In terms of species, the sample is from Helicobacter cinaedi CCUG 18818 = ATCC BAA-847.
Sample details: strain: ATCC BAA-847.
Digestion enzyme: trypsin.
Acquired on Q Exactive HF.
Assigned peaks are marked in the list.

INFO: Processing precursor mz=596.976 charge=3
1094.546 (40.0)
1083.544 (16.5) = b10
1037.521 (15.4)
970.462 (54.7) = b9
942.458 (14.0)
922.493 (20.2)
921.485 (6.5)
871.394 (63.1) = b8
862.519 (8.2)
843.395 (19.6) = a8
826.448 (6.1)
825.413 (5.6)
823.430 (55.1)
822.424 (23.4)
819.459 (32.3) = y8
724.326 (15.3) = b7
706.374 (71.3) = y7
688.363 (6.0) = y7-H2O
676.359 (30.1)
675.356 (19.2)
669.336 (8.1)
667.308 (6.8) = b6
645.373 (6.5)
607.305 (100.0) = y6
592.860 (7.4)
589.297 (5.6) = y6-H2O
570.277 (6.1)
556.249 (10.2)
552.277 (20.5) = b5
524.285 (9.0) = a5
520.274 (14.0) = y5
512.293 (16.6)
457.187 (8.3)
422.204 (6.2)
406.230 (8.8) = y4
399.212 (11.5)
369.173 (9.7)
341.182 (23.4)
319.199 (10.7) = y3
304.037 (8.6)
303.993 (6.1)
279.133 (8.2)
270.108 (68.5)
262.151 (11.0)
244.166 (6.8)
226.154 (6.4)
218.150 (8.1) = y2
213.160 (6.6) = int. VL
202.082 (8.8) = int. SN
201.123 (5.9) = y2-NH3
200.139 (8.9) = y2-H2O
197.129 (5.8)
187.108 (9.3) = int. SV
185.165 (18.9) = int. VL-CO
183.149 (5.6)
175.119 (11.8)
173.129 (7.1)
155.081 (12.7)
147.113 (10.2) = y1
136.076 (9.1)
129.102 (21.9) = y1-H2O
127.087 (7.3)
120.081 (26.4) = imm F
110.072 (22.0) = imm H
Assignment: DSVLHN[Deamidated]GFVLVSNSTAK (confidence 98%)
Modified residues: deamidation on N6; Monoisotopic mass: 1787.9054 Da; Matched intensity: 53%; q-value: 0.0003; Source protein: Glycine--tRNA ligase beta subunit (glyS, A0AAI8MLD1); Residues: 298-314